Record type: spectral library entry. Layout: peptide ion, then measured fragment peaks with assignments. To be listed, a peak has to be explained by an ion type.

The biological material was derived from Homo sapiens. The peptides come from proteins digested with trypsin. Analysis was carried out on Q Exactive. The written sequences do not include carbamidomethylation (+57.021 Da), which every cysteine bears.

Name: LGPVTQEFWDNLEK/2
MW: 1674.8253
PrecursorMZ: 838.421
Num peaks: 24
101.071 10 imm. Q
102.056 11 imm. E
120.081 93 imm. F
129.102 100 y1-H2O
130.087 30 y1-NH3
143.118 85 a2
147.113 84 y1
159.092 10 imm. W
171.112 12 b2
254.149 14 internal-GPV
258.144 26 y2-H2O
268.164 32 b3
276.155 26 y2
343.161 12 internal-DNL
359.154 10 internal-TQE
503.280 33 y4
618.314 45 y5
753.367 13 y12²⁺
804.387 49 y6
951.456 69 y7
1080.488 49 y8
1191.532 13 y9-NH3
1208.543 25 y9
1309.607 84 y10
Posterior probability: 99%

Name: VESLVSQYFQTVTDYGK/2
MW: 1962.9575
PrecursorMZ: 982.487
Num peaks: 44
101.071 7 imm. Q
129.102 13 y1-H2O
136.076 8 imm. Y
147.113 13 y1
185.165 7 internal-LV-CO
186.124 9 y2-H2O
187.108 10 y2-NH3
199.071 9 internal-ES-H2O
201.123 82 a2
204.134 55 y2
213.160 8 internal-LV
216.098 15 internal-SQ
217.081 9 internal-ES
229.118 88 b2
282.181 12 internal-SLV-H2O
297.153 6 internal-VSQ-H2O
298.140 86 b3-H2O
300.192 32 internal-SLV
312.155 25 internal-ESL-H2O
315.166 7 internal-VSQ
316.150 100 b3
330.165 26 internal-ESL
367.198 53 y3
379.160 11 internal-SQY
401.239 40 a4
411.224 84 b4-H2O
429.235 72 b4
439.197 8 internal-QYF
482.226 30 y4
500.310 14 a5
510.294 9 b5-H2O
528.305 18 b5
583.272 74 y5
682.340 28 y6
783.388 40 y7
894.421 17 y8-NH3
911.446 21 y8
1058.514 49 y9
1221.580 44 y10
1332.619 10 y11-NH3
1349.639 14 y11
1419.646 8 y12-NH3
1436.670 75 y12
1535.742 20 y13
Posterior probability: 99%